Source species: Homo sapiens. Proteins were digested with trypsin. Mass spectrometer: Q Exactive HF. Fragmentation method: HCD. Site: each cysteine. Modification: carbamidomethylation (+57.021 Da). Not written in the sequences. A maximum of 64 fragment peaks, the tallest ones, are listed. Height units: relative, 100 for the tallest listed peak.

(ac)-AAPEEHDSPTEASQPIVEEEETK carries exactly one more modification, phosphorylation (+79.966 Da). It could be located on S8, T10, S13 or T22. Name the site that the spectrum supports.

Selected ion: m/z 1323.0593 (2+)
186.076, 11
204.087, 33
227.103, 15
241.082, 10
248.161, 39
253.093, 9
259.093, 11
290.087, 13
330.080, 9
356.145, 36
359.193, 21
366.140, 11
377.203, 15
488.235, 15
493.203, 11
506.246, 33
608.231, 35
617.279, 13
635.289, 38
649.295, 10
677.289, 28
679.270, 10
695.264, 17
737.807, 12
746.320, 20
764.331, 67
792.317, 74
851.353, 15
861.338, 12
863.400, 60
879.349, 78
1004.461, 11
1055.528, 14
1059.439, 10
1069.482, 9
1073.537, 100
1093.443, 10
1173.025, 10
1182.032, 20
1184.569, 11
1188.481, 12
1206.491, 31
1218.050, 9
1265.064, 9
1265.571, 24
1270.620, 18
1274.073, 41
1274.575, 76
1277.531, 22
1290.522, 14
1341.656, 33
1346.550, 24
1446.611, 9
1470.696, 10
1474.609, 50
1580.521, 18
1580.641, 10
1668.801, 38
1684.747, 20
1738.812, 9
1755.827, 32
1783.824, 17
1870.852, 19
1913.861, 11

The modification sits at S13, so the peptide is (ac)-AAPEEHDSPTEAS(ph)QPIVEEEETK. b11 at 1206.491 and b12 at 1277.531: consistent with S13, not with T10. b8 at 879.349, b11 at 1206.491 and b12 at 1277.531 can be explained by S13 but not by S8. Placement on S13 fits y6 at 764.331, y7 at 863.400 and y9 at 1073.537; placement on T22 does not.

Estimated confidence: 0.99
Ions assigned:
* 227.103 = internal PE
* 241.082 = internal EE-H2O
* 248.161 = y2
* 253.093 = internal HD
* 259.093 = internal EE
* 356.145 = internal PEE
* 359.193 = y3-H2O
* 377.203 = y3
* 488.235 = y4-H2O
* 493.203 = internal PEEH
* 506.246 = y4
* 608.231 = internal PEEHD
* 617.279 = y5-H2O
* 635.289 = y5
* 649.295 = a6
* 677.289 = b6
* 695.264 = internal PEEHDS
* 737.807 = b14-H3PO4²⁺
* 746.320 = y6-H2O
* 764.331 = y6
* 792.317 = b7
* 851.353 = a8
* 861.338 = b8-H2O
* 863.400 = y7
* 879.349 = b8
* 1004.461 = y18-H3PO4²⁺
* 1055.528 = y9-H2O
* 1059.439 = b10-H2O
* 1073.537 = y9
* 1182.032 = y21-H3PO4²⁺
* 1184.569 = y10-NH3
* 1188.481 = b11-H2O
* 1206.491 = b11
* 1270.620 = y11-H3PO4
* 1274.073 = precursor-H3PO4²⁺
* 1274.575 = precursor-H3PO4²⁺ 13C
* 1277.531 = b12
* 1341.656 = y12-H3PO4
* 1346.550 = b13-H3PO4
* 1470.696 = y13-H3PO4
* 1474.609 = b14-H3PO4
* 1668.801 = y15-H3PO4
* 1684.747 = b16-H3PO4
* 1755.827 = y16-H3PO4
* 1783.824 = b17-H3PO4
* 1870.852 = y17-H3PO4